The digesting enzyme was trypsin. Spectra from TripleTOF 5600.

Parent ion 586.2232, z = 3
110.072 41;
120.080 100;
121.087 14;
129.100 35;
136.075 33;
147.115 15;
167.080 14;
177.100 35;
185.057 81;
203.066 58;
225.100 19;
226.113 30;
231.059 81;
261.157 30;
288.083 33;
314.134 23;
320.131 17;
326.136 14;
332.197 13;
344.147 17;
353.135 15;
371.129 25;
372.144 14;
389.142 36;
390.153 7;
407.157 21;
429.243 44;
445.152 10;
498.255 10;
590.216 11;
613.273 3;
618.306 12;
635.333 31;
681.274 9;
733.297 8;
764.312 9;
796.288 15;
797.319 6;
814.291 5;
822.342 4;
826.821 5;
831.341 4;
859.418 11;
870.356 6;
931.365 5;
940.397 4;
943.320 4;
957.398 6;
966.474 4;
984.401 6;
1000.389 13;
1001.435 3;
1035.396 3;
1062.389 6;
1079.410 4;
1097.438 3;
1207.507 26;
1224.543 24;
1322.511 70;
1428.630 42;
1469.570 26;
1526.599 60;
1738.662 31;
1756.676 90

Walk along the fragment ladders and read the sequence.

The precursor appears at m/z 586.2232 with charge 3+; its neutral mass is 1755.648 Da.

In the y series, reading runs from the C-terminus and begins at water plus a proton (19.018):
y1 147.115: +128.097 = K
y2 261.157: +114.042 = N
y3 332.197: +71.040 = A
y4 429.243: +97.046 = P
y? 733.297: +304.054 = an open gap
y? 870.356: +137.059 = H
y? 957.398: +87.042 = S
y? 1207.507: +250.109 = a gap that could be S + Y
Subtract the last y ion from the whole peptide (MH+): 549.15 = an open gap

b series, read from the N-terminus, starting from a proton (1.007):
b2 231.059: +230.052 = maybe D + D
b3 288.083: +57.024 = G

Given the precursor mass, the b ion at 288.083 and the y ion at 1207.507 break bonds that are 262.07 apart: a gap that could be D + M(+15.99), or M + M

So far the sequence reads [230.052]G[262.07][250.109]SH[304.054]PANK, with masses in place of the unread parts.

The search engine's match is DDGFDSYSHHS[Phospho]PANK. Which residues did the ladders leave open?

230.052: DD, 230.054 by calculation
262.07: FD, 262.095 by calculation
250.109: SY, 250.095 by calculation
304.054: HS[Phospho], 304.057 by calculation
The peptide's calculated mass is 1755.653 Da.

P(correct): 0.99
Matched peaks: 110.072 [imm. H]; 120.080 [imm. F]; 129.100 [y1-H2O]; 136.075 [imm. Y]; 147.115 [y1]; 203.066 [a2]; 231.059 [b2]; 261.157 [y2]; 288.083 [b3]; 332.197 [y3]; 407.157 [int GFDS]; 429.243 [y4]; 635.333 [y6-H3PO4]; 733.297 [y6]; 859.418 [y8-H3PO4]; 870.356 [y7]; 957.398 [y8]; 1207.507 [y10]; 1224.543 [y11-H3PO4]; 1322.511 [y11]; 1428.630 [y13-H3PO4]; 1469.570 [y12]; 1526.599 [y13]